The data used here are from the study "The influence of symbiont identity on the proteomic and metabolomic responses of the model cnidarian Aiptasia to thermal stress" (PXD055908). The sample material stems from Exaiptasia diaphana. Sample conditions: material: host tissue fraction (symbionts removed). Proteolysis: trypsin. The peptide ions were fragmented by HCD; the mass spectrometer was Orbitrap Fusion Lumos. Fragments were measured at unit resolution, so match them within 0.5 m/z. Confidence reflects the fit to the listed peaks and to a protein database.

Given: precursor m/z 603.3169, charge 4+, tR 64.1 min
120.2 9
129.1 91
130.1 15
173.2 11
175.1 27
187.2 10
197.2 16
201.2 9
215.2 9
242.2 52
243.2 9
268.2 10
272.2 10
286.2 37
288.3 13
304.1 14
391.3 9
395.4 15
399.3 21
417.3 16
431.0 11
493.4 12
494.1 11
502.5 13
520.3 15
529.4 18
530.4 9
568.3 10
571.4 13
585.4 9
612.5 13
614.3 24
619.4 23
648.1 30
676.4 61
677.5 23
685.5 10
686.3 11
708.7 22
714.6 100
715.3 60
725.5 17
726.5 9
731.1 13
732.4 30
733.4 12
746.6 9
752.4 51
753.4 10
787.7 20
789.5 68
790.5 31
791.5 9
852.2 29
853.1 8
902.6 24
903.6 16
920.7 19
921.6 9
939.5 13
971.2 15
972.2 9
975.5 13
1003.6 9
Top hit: (+57.02)-VISLTHELEEVQDKLVESER
Match confidence: fair
Competing matches: VISLTH(+57.02)ELEEVQDKLVESER - speculative
Precursor neutral mass: 2409.238 Da
What each peak is, assuming the first: 714.6 [y18^3+], 129.1 [a1], 242.2 [a2], 752.4 [y19^3+], 286.2 [b5^2+ or y2-H2O], 732.4 [y6], 648.1 [y16^3+], 852.2 [y14^2+], 175.1 [y1], 614.3 [y15^3+], 619.4 [y5], 787.7 [y13^2+], 920.7 [y15^2+], 520.3 [y4], 971.2 [y16^2+], 304.1 [y2], 975.5 [y8], 571.4 [b5], 731.1 [y12^2+], 733.4 [y6 iso1], 431.0 [y7^2+], 391.3 [y3]